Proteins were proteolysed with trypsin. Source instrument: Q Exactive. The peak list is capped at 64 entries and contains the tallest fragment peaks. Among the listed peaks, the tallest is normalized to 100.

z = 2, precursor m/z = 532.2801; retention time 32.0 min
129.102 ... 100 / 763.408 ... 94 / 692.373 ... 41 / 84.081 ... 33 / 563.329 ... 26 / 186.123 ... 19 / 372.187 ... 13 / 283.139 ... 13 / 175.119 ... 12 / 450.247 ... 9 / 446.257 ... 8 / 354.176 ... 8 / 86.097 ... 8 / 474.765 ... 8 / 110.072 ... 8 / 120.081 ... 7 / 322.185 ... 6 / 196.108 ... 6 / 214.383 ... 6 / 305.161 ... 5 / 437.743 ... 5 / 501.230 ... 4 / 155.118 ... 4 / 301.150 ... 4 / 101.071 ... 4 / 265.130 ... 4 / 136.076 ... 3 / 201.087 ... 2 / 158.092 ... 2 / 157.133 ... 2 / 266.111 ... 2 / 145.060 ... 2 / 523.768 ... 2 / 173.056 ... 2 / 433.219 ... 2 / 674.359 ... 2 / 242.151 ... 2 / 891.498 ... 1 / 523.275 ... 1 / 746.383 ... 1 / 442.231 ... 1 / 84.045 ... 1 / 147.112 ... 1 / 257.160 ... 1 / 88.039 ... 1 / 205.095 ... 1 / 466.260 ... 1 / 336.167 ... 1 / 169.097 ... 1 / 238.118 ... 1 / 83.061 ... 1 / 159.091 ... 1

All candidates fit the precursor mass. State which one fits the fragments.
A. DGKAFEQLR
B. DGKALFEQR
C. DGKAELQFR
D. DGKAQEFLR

Best fit: C

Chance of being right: 99%
What each peak is: imm. E-H2O (84.045) | imm. K-NH3 (84.081) | imm. L/I (86.097) | a1 (88.039) | imm. Q (101.071) | imm. F (120.081) | a2 (145.060) | y1-NH3 (158.092) | b2 (173.056) | y1 (175.119) | int. GK (186.123) | int. AE (201.087) | int. LQ (242.151) | int. GKA (257.160) | b3-H2O (283.139) | b3 (301.150) | y2-NH3 (305.161) | y2 (322.185) | b4-H2O (354.176) | b4 (372.187) | y3-NH3 (433.219) | y7-NH3(2+) (437.743) | int. AELQ (442.231) | y7(2+) (446.257) | y3 (450.247) | y8(2+) (474.765) | b5 (501.230) | parent-H2O(2+) (523.275) | parent-NH3(2+) (523.768) | y4 (563.329) | y5-H2O (674.359) | y5 (692.373) | y6-NH3 (746.383) | y6 (763.408) | y7 (891.498)